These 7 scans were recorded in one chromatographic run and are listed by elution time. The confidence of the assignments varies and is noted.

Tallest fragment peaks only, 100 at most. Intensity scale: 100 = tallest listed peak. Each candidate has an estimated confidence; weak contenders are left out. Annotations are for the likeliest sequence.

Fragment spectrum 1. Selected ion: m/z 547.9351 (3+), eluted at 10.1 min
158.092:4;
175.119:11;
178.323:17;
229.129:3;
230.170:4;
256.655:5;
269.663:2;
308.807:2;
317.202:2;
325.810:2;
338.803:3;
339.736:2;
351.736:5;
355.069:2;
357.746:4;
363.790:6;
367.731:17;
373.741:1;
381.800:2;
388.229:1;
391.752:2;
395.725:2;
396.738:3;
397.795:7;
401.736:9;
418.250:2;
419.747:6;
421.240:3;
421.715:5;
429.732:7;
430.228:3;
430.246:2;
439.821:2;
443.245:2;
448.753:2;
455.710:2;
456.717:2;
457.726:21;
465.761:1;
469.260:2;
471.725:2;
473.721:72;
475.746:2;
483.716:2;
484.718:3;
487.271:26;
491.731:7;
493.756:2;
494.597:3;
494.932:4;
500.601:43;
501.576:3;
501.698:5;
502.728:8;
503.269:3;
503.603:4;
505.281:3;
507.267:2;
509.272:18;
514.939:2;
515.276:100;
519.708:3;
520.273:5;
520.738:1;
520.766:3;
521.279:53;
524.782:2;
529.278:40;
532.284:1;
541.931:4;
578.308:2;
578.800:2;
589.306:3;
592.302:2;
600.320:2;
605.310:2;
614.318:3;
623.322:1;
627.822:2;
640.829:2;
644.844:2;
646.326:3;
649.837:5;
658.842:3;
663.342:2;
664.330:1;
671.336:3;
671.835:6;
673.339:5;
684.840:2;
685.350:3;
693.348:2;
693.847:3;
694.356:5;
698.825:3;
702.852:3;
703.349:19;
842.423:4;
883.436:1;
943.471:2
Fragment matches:
| m/z | ion |
|---|---|
| 175.12 | y1 |
| 388.23 | y4 |
| 532.28 | y6 |
| 589.31 | y7 |
| 646.33 | y8 |
| 703.35 | y9 |
| 430.23 | y10^2+ |
| 529.28 | y12^2+ |
| 317.20 | b1 |
| 418.25 | b2 |
| 698.83 | b13^2+ |
| 158.09 | y1-NH3 |
| 229.13 | y2-NH3 |
| 842.42 | y10-NH3 |
| 421.72 | y10-NH3^2+ |
| 943.47 | y11-NH3 |
| 520.27 | y12-H2O^2+ |
| 520.77 | y12-NH3^2+ |
| 487.27 | b3-H3PO4 |
| 421.24 | b6-H3PO4^2+ |
| 578.80 | b11-H3PO4^2+ |
| 614.32 | b12-H3PO4^2+ |
| 649.84 | b13-H3PO4^2+ |
| 515.28 | precursor-H3PO4^3+ |
| 541.93 | precursor-H2O^3+ |
| 230.17 | cleaved tag |
What it could be:
1) [TMT6plex]-STS[Phospho]PTRGGGGSAAAR (prob. 90%)
2) [TMT6plex]-STSPT[Phospho]RGGGGSAAAR (prob. 5%)
Elemental formula: C59[13C]4H110N22[15N]O26P
Precursor mass error: +0.0 ppm
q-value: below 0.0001

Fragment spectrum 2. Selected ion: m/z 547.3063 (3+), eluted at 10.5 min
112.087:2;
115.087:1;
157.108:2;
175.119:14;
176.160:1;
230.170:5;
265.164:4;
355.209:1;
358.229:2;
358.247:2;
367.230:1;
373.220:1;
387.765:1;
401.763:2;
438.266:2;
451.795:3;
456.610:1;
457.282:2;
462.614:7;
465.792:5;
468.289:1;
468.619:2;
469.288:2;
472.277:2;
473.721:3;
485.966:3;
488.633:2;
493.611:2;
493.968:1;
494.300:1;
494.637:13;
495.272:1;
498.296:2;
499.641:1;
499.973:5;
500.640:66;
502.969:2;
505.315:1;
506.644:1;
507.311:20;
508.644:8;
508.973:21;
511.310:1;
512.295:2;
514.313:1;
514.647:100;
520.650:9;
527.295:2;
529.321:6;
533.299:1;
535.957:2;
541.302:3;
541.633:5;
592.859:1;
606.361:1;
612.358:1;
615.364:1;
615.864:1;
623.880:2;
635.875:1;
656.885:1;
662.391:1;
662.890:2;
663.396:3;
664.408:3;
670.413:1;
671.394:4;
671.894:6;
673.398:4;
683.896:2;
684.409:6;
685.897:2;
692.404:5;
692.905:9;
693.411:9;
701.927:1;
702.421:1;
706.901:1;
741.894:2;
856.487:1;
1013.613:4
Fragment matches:
| m/z | ion |
|---|---|
| 175.12 | y1 |
| 529.32 | y4 |
| 265.16 | y4^2+ |
| 358.23 | b1 |
| 358.25 | b2^2+ |
| 401.76 | b3^2+ |
| 465.79 | b4^2+ |
| 157.11 | y1-H2O |
| 511.31 | y4-H2O |
| 512.30 | y4-NH3 |
| 612.36 | y5-H3PO4 |
| 592.86 | y8-H3PO4^2+ |
| 457.28 | b4-NH3^2+ |
| 1013.61 | b5-H3PO4 |
| 507.31 | b5-H3PO4^2+ |
| 606.36 | b7-H3PO4^2+ |
| 684.41 | b8-H3PO4^2+ |
| 514.65 | precursor-H3PO4^3+ |
| 541.30 | precursor-H2O^3+ |
| 541.63 | precursor-NH3^3+ |
| 355.21 | int PTR |
| 112.09 | imm R-NH3 |
| 230.17 | cleaved tag |
What it could be:
1) [TMT6plex]-QK[TMT6plex]SQT[Phospho]PTRR (prob. 99%)
Elemental formula: C60[13C]8H121N20[15N]2O22P
Precursor mass error: -0.1 ppm
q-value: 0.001

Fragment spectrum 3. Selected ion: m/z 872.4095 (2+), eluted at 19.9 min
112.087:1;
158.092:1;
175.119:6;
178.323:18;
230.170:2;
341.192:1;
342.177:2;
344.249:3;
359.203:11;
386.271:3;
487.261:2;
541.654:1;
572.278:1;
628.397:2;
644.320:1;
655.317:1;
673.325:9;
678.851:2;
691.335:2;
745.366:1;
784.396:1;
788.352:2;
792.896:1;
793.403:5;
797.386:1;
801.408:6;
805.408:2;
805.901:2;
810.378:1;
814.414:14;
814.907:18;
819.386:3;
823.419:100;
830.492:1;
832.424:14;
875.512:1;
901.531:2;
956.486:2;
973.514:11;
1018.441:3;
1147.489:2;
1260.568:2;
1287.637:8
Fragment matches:
| m/z | ion |
|---|---|
| 175.12 | y1 |
| 359.20 | y3 |
| 386.27 | b1 |
| 628.40 | b3 |
| 973.51 | b6 |
| 487.26 | b6^2+ |
| 158.09 | y1-NH3 |
| 341.19 | y3-H2O |
| 342.18 | y3-NH3 |
| 572.28 | y6-H3PO4 |
| 673.33 | y7-H3PO4 |
| 788.35 | y8-H3PO4 |
| 1018.44 | y10-H3PO4 |
| 1147.49 | y11-H3PO4 |
| 1260.57 | y12-H3PO4 |
| 956.49 | b6-NH3 |
| 1287.64 | b10-H3PO4 |
| 644.32 | b10-H3PO4^2+ |
| 823.42 | precursor-H3PO4^2+ |
| 112.09 | imm R-NH3 |
| 230.17 | cleaved tag |
What it could be:
1) [TMT6plex]-RLETEDTSGS[Phospho]PSR (prob. 90%)
2) [TMT6plex]-RLETEDTS[Phospho]GSPSR (prob. 10%)
Elemental formula: C64[13C]4H116N20[15N]O30P
Precursor mass error: +0.3 ppm

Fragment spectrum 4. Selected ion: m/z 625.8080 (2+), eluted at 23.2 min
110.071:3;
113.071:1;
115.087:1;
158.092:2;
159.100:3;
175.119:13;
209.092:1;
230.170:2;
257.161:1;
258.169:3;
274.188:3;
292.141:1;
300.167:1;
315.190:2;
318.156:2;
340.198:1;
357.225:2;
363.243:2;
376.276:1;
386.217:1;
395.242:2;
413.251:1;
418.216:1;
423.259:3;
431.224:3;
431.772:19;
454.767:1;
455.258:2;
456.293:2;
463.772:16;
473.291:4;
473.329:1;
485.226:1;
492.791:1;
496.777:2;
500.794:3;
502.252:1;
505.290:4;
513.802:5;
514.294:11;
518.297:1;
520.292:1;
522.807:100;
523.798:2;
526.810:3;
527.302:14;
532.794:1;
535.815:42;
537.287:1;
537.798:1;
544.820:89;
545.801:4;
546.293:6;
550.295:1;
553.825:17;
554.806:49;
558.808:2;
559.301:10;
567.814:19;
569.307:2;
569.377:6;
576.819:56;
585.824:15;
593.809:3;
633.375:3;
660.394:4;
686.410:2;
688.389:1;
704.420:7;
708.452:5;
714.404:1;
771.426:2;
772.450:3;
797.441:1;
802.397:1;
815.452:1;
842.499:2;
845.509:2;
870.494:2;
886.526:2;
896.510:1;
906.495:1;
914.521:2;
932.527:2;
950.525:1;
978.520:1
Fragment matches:
| m/z | ion |
|---|---|
| 175.12 | y1 |
| 274.19 | y2 |
| 520.29 | y4 |
| 633.38 | y5 |
| 395.24 | y6^2+ |
| 463.77 | y7^2+ |
| 514.29 | y8^2+ |
| 158.09 | y1-NH3 |
| 257.16 | y2-NH3 |
| 357.23 | y3-CH4SO |
| 456.29 | y4-CH4SO |
| 569.38 | y5-CH4SO |
| 772.45 | y6-NH3 |
| 363.24 | y6-CH4SO^2+ |
| 431.77 | y7-CH4SO^2+ |
| 455.26 | y7-NH3^2+ |
| 505.29 | y8-H2O^2+ |
| 978.52 | b8-H3PO4 |
| 576.82 | precursor-H3PO4^2+ |
| 593.81 | precursor-CH4SO^2+ |
| 110.07 | imm H |
What it could be:
1) [Acetyl]-T[Phospho]THRLVM[Oxidation]VR (prob. 70%)
2) [Acetyl]-TT[Phospho]HRLVM[Oxidation]VR (prob. 25%)

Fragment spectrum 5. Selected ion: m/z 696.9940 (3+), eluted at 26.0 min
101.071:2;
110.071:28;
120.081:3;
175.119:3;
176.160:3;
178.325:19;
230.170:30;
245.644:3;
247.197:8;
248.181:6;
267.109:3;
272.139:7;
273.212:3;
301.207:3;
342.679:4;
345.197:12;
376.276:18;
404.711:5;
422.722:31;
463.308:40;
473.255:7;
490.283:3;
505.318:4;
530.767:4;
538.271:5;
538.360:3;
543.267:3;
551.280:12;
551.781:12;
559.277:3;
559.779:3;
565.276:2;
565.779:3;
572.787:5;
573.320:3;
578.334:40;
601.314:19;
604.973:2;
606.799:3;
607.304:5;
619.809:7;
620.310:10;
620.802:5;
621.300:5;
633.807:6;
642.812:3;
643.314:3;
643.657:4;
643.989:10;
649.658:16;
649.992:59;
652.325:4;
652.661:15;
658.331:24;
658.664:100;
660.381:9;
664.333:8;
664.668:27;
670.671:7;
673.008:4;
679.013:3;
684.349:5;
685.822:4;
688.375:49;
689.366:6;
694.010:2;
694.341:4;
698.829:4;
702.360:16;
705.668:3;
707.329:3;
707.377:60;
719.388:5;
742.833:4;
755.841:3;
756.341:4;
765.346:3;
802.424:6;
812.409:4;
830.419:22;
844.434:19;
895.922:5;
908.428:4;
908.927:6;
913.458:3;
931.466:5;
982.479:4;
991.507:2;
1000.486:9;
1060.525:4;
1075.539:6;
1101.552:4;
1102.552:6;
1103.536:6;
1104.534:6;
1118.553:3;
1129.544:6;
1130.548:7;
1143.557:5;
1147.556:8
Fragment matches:
| m/z | ion |
|---|---|
| 376.28 | y1 |
| 463.31 | y2 |
| 578.33 | y3 |
| 707.38 | y4 |
| 844.43 | y5 |
| 422.72 | y5^2+ |
| 991.51 | y6 |
| 345.20 | b1 |
| 473.26 | b2 |
| 601.31 | b3 |
| 702.36 | b4 |
| 830.42 | b5 |
| 931.47 | b6 |
| 689.37 | y4-H2O |
| 1060.53 | y7-H3PO4 |
| 530.77 | y7-H3PO4^2+ |
| 684.35 | b4-H2O |
| 812.41 | b5-H2O |
| 913.46 | b6-H2O |
| 1000.49 | b7-H3PO4 |
| 1147.56 | b8-H3PO4 |
| 642.81 | b9-H3PO4^2+ |
| 707.33 | b10-H3PO4^2+ |
| 573.32 | a3 |
| 802.42 | a5 |
| 664.33 | precursor-H3PO4^3+ |
| 101.07 | imm Q |
| 110.07 | imm H |
| 120.08 | imm F |
| 230.17 | cleaved tag |
| 643.31 | b9-H3PO4^2+ 13C |
What it could be:
1) [TMT6plex]-DQQTQTS[Phospho]FHEDSK[TMT6plex] (prob. 99%)
Elemental formula: C79[13C]8H136N21[15N]2O34P
Precursor mass error: +1.7 ppm
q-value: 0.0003

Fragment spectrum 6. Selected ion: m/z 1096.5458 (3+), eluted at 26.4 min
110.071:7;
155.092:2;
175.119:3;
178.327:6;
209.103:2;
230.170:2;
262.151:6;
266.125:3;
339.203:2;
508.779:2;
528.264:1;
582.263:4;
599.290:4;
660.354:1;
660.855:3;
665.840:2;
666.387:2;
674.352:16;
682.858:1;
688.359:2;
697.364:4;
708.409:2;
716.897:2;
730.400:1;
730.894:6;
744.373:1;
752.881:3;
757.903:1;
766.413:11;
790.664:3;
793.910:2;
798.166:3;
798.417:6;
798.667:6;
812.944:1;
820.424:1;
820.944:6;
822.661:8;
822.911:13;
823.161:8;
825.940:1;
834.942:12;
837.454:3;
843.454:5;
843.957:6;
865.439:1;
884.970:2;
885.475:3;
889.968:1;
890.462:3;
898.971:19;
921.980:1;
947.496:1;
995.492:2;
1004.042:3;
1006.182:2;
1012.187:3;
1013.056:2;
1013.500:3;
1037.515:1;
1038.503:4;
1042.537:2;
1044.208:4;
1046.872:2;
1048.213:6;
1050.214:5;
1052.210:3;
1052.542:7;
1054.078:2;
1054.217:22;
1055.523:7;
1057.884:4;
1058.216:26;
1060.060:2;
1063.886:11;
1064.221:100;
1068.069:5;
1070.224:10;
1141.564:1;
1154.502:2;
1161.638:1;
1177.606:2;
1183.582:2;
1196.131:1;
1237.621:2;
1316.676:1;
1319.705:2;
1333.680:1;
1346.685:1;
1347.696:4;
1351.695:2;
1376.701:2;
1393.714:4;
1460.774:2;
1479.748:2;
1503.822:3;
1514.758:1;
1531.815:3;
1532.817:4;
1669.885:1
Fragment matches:
| m/z | ion |
|---|---|
| 175.12 | y1 |
| 262.15 | y2 |
| 708.41 | b4 |
| 837.45 | b5 |
| 1161.64 | b8 |
| 1347.70 | b10 |
| 674.35 | b10^2+ |
| 1460.77 | b11 |
| 730.89 | b11^2+ |
| 1531.82 | b12 |
| 766.41 | b12^2+ |
| 834.94 | b13^2+ |
| 898.97 | b14^2+ |
| 947.50 | b15^2+ |
| 1004.04 | b16^2+ |
| 1068.07 | b17^2+ |
| 1055.52 | y10-H3PO4 |
| 528.26 | y10-H3PO4^2+ |
| 1183.58 | y11-H3PO4 |
| 1393.71 | y13-H3PO4 |
| 697.36 | y13-H3PO4^2+ |
| 865.44 | y16-H3PO4^2+ |
| 921.98 | y17-H3PO4^2+ |
| 820.42 | b5-NH3 |
| 508.78 | b7-NH3^2+ |
| 665.84 | b10-NH3^2+ |
| 757.90 | b12-NH3^2+ |
| 825.94 | b13-H2O^2+ |
| 889.97 | b14-H2O^2+ |
| 890.46 | b14-NH3^2+ |
| 1319.71 | a10 |
| 1503.82 | a12 |
| 1063.89 | precursor-H3PO4^3+ |
| 339.20 | int QPL |
| 110.07 | imm H |
| 230.17 | cleaved tag |
| 1532.82 | b12 13C |
What it could be:
1) [TMT6plex]-QGHREPVQGEIAHQPLQPTGPSS[Phospho]RESR (prob. 40%)
2) [TMT6plex]-QGHREPVQGEIAHQPLQPTGPS[Phospho]SRESR (prob. 40%)
3) [TMT6plex]-QGHREPVQGEIAHQPLQPT[Phospho]GPSSRESR (prob. 20%)

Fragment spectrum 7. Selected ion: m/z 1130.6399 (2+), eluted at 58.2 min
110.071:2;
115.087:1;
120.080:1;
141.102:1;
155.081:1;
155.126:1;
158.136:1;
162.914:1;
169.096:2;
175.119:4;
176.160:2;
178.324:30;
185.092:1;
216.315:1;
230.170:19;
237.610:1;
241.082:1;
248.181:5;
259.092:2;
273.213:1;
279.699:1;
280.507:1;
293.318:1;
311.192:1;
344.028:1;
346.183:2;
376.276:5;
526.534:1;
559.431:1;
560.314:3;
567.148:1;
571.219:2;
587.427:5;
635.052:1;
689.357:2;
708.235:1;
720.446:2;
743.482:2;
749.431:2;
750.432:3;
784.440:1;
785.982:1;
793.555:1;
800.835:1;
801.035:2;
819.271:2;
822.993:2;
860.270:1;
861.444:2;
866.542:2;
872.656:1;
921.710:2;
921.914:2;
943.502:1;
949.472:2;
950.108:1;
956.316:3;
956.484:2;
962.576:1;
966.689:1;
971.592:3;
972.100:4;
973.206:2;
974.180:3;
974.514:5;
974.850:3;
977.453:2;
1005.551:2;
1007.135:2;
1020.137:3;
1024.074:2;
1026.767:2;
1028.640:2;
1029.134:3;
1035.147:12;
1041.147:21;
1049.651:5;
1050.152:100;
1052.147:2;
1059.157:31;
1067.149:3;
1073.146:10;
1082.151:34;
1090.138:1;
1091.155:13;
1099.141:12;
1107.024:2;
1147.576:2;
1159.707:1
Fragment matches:
| m/z | ion |
|---|---|
| 175.12 | y1 |
| 346.18 | y4 |
| 560.31 | y6 |
| 689.36 | y7 |
| 949.47 | y9 |
| 587.43 | b1 |
| 743.48 | b3-H3PO4 |
| 559.43 | a1 |
| 230.17 | cleaved tag |
What it could be:
1) [TMT6plex]-K[TMT6plex]SS[Phospho]K[TMT6plex]LIM[Oxidation]ELTGGGR (prob. 60%)
2) [TMT6plex]-K[TMT6plex]S[Phospho]SK[TMT6plex]LIM[Oxidation]ELTGGGR (prob. 30%)

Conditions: Sample from Mus musculus. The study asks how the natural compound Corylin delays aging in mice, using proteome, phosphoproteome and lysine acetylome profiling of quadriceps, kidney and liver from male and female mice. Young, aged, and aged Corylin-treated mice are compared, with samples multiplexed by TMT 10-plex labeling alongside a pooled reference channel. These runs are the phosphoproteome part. Sample conditions: strain: C57BL/6J; material: quadriceps muscle; extract: TiO2 phosphopeptide enrichment (acetyl-lysine flow-through); sex: male; mixed groups: young, aged, aged + Corylin, pooled reference. Protease used: trypsin. The peptides were measured on Orbitrap Fusion Lumos.